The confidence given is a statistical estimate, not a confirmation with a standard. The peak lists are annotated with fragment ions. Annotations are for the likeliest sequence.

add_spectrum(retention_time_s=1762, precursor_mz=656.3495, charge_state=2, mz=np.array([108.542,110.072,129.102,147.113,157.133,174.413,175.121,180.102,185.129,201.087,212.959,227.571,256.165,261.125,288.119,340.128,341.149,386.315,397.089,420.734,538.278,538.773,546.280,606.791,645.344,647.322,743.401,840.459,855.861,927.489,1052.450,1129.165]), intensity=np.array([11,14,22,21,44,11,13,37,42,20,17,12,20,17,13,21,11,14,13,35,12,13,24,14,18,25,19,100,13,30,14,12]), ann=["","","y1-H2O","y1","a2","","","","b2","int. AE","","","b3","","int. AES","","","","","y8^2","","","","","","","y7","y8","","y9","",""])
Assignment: ALAESPPSANNIK [99%]
Monoisotopic mass: 1310.6830 Da
Protein: Calcium uptake protein 1, mitochondrial (MICU1, Q0IIL1)
Residues: 55-67
Precursor neutral mass: 1310.684 Da
Residues whose order the peaks leave open: A1-L2, P7-I12

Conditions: Taxon: Bos taurus. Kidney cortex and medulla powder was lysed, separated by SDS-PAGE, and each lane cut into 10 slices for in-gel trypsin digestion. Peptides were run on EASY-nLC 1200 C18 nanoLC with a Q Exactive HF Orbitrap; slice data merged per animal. Sample conditions: strain: German Holstein; material: kidney cortex and medulla; medium: total mixed ration, 15% crude protein. Digestion was done with trypsin. The instrument in this experiment was Q Exactive HF.